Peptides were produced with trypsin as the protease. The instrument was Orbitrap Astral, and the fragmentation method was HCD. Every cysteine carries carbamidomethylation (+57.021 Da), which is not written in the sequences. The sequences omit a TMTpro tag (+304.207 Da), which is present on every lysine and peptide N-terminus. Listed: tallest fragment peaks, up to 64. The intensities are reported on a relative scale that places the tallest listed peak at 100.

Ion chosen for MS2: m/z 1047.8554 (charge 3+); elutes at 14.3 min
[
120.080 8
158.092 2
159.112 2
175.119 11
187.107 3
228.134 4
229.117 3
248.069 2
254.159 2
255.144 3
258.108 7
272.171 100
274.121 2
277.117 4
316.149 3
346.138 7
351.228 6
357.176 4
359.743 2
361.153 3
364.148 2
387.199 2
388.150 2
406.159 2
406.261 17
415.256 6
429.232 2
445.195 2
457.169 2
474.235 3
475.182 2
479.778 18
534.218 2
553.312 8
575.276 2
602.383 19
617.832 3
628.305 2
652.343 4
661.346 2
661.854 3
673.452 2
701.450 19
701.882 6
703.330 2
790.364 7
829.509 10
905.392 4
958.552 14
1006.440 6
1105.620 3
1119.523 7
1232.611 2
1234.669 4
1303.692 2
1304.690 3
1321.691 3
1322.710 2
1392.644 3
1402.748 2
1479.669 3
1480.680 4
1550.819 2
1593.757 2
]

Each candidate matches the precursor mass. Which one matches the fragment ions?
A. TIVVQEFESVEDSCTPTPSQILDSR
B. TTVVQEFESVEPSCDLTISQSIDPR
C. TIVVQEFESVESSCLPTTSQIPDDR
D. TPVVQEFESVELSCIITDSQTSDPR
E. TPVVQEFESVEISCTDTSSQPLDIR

It is D, TPVVQEFESVELSCIITDSQTSDPR. b and y ions matched to peaks: 2 for A, 4 for B, 2 for C, 21 for D and 12 for E.

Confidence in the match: 99%
Assignments: 175.119 -> y1+ +R | 272.171 -> y2+ +P | 387.199 -> y3+ +D | 474.235 -> y4+ +S | 575.276 -> y5+ +T | 703.330 -> y6+ +Q | 790.364 -> y7+ +S | 905.392 -> y8+ +D | 1006.440 -> y9+ +T | 1119.523 -> y10+ +I | 1232.611 -> y11+ +I | 1392.644 -> y12+ +C | 1479.669 -> y13+ +S | 406.261 -> b1+ +T | 602.383 -> b3+ +PV | 701.450 -> b4+ +V | 829.509 -> b5+ +Q | 958.552 -> b6+ +E | 1105.620 -> b7+ +F | 1234.669 -> b8+ +E | 1321.691 -> b9+ +S | 158.092 -> y1-NH3+ | 254.159 -> y2-H2O+ | 255.144 -> y2-NH3+ | 1303.692 -> b9-H2O+ | 1402.748 -> b10-H2O+ | 673.452 -> a4+ | 159.112 -> int SV-CO | 187.107 -> int SV | 228.134 -> int VQ | 229.117 -> int VE | 248.069 -> int SC | 258.108 -> int QE | 274.121 -> int CI | 277.117 -> int EF | 316.149 -> int ESV | 346.138 -> int FES-H2O | 357.176 -> int VQE | 361.153 -> int LSC | 364.148 -> int FES | 388.150 -> int EFE-H2O | 406.159 -> int EFE | 429.232 -> int SVEL | 445.195 -> int ESVE | 534.218 -> int QEFE | 120.080 -> immonium F | 1480.680 -> y13+ M+1